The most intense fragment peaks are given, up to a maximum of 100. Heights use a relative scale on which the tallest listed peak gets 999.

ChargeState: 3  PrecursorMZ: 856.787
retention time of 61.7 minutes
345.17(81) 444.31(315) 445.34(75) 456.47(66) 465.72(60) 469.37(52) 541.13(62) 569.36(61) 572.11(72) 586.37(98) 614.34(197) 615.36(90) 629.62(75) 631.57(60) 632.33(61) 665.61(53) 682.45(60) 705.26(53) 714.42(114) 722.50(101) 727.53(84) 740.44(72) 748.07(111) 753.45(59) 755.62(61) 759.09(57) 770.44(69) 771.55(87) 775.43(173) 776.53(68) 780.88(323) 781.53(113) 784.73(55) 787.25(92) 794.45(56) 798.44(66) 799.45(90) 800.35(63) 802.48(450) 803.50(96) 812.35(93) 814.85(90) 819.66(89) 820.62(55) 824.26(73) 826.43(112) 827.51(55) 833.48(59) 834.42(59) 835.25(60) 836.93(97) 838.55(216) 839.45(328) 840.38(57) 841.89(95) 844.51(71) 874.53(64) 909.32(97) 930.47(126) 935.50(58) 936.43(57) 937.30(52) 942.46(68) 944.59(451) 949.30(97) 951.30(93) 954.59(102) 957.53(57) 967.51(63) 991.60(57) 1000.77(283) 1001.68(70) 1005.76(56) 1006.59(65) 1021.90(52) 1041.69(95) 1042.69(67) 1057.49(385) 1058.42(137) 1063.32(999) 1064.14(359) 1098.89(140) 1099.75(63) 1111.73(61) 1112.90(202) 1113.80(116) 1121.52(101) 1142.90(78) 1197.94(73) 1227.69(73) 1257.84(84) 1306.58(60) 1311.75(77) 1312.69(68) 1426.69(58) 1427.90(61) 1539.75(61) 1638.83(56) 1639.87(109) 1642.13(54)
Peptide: LDVQLIADKEADDLVKGGEDVPTK - 0.99
Monoisotopic mass: 2567.3330 Da
Matched intensity: 40%
Bonds covered: 16 of 23
Precursor neutral mass: 2567.339 Da
Peak assignments:
y(3) +PTK	345.17
y(4) +V	444.31
y(8)	802.48
y(9) +K	930.47
y(12) +DLV	1257.84
y(14)^2 +AD	722.50
y(15)^2 +E	787.25
y(19)^2	1000.77
y(20)^2 +L	1057.49
y(21)^2 +Q	1121.52
y(21)^3	748.07
y(22)^3 +V	780.88
b(5)	569.36
b(6) +I	682.45
b(7) +A	753.45
b(12)	1311.75
b(13) +D	1426.69
b(14) +L	1539.75
b(14)^2	770.44
b(15) +V	1638.83
b(19)^2	1005.76
b(20)^2 +D	1063.32
b(21)^2 +V	1112.90
y(7)-18	727.53
y(4) iso1	445.34
y(8) iso1	803.50
b(12) iso1	1312.69

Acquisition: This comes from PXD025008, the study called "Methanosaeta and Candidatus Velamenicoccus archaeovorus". Experimental condition: run type: fraction series; organism: Methanosaeta and Candidatus Velamenicoccus archaeovorus (enrichment culture); material: cells; medium: methanogenic medium with limonene as carbon source; fraction: gel slice 02. Digest: trypsin. Data were collected with CID fragmentation on LTQ Orbitrap Velos. Fragment m/z values are accurate only to about 0.5.